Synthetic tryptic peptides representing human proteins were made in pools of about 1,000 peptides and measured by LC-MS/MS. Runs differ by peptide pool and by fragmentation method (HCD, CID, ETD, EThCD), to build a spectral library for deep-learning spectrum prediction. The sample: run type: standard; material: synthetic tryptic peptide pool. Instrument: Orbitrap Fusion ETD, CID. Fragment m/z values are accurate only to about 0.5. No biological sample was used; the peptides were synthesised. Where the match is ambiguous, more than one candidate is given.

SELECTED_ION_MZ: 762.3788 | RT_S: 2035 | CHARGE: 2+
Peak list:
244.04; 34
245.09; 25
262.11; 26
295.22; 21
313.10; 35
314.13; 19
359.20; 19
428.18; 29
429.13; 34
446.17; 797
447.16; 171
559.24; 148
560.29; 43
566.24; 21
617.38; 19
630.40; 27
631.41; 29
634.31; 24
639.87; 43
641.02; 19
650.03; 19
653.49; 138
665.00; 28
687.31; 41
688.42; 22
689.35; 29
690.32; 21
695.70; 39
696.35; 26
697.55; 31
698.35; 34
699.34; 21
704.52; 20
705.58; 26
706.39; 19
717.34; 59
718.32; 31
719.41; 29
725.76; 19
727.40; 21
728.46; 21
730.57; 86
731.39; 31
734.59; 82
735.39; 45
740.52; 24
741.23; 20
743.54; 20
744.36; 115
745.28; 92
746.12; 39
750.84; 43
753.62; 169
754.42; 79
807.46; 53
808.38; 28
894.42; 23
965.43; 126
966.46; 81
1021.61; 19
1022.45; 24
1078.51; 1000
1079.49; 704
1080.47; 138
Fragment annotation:
m/z 262.11: y2 +QD
m/z 446.17: y4 +PS
m/z 559.24: y5 +I
m/z 630.40: y6 +A
m/z 717.34: y7 +S
m/z 653.49: y12++
m/z 566.24: b5
m/z 807.46: b7 +QI
m/z 894.42: b8 +S
m/z 965.43: b9 +A
m/z 1078.51: b10 +I
m/z 244.04: y2-H2O
m/z 428.18: y4-H2O
m/z 753.62: parent-H2O++
m/z 447.16: y4 isotope
m/z 560.29: y5 isotope
m/z 718.32: y7 isotope
m/z 808.38: b7 isotope
m/z 966.46: b9 isotope
m/z 1079.49: b10 isotope
Best hit: SMPLHQISAIPSQD
Certainty: 99%
Other possibilities: none in contention
Theoretical neutral mass: 1522.7450 Da
Precursor mass error: -1.3 ppm
Cleavages seen: 7 of 13
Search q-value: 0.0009